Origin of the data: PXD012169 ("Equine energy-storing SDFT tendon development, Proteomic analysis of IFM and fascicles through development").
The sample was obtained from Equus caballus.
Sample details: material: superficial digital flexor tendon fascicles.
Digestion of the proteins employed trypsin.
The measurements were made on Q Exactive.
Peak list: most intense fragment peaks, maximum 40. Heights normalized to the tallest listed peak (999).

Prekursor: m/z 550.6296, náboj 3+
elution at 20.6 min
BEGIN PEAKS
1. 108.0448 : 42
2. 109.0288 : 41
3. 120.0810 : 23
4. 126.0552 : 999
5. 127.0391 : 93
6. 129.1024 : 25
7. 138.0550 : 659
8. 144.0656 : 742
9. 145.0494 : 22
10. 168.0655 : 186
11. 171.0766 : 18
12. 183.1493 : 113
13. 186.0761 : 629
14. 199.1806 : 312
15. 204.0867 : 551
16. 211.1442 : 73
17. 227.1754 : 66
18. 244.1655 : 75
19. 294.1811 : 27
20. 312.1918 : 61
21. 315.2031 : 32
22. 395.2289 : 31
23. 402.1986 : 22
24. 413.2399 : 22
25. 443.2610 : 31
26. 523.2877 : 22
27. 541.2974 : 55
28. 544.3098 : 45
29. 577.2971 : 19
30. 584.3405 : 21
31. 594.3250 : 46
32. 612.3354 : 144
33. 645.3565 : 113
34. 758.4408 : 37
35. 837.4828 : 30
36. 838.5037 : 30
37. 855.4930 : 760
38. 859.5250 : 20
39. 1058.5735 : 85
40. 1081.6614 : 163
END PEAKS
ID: LIPLTTQAPK plus O-linked sugar of composition HexNAc2Hex1 (+568.212 Da), site not determined, probability 90%
Peak assignments: 244.1655 y2; 315.2031 y3; 443.2610 y4; 544.3098 y5; 645.3565 y6; 758.4408 y7; 855.4930 y8; 227.1754 b2; 838.5037 b8; 129.1024 y1-H2O; 837.4828 y8-H2O; 199.1806 a2; 138.0550 HexNAc fragment; 144.0656 HexNAc fragment; 168.0655 HexNAc-2H2O; 186.0761 HexNAc-H2O; 204.0867 HexNAc; 1081.6614 Y0; 183.1493 internal IP-CO; 211.1442 internal IP; 294.1811 internal PLT-H2O; 312.1918 internal PLT; 402.1986 internal TTQA; 413.2399 internal PLTT; 541.2974 internal PLTTQ; 612.3354 internal PLTTQA